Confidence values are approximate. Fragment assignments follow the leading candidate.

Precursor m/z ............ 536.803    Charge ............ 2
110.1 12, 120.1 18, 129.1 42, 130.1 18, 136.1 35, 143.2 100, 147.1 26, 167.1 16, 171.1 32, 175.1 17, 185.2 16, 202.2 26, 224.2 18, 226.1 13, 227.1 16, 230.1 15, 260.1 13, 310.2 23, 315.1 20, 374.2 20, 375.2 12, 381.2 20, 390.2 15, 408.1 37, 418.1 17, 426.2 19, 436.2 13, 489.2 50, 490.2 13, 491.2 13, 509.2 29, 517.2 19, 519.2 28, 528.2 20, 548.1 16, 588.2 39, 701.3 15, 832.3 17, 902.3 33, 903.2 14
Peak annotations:
- y1-H2O, 129.1
- a2, 143.2
- y1, 147.1
- b2, 171.1
- a3, 230.1
- y2, 260.1
- y7++, 408.1
- y4, 489.2
- y4 isotope, 490.2
- y5, 588.2
- y6, 701.3
- y8, 902.3
- y8 isotope, 903.2
Ranked matches:
  AVSNLVNN(deam)IK	75%
  AVSNLVN(deam)NIK	25%
The fragments leave the site open.

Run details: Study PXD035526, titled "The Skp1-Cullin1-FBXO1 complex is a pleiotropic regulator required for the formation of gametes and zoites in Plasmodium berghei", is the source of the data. Sample source (organism): Plasmodium berghei anka. Formaldehyde-fixed parasites lysed in RIPA, anti-HA magnetic bead immunoprecipitation, on-bead urea reduction/alkylation and trypsin digestion, C18 desalting; nanoLC-ESI-MS/MS DDA on Q Exactive Plus or Orbitrap Fusion Lumos, 90 min C18 gradient. Sample conditions: strain: ANKA; extract: anti-HA co-immunoprecipitation. Fragment masses are of low resolution, good to about 0.5 m/z.